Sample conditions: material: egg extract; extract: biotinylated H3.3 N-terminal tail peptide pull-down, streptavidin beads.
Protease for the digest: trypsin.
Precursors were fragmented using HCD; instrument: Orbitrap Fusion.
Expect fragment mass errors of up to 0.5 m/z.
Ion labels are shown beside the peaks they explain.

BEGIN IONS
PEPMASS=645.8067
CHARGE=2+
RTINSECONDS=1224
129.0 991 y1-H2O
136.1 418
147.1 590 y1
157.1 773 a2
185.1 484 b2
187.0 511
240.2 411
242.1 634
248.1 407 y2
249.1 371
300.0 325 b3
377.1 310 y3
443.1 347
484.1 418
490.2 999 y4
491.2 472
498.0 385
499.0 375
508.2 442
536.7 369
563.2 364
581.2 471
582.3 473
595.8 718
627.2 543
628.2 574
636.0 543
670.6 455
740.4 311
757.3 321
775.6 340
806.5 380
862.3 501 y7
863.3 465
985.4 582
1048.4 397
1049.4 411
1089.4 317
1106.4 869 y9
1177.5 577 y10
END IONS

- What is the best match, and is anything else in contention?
  LADENEELETK [very strong, 99%]

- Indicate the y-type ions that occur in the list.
  y1, y2, y3, y4, y7, y9 and y10.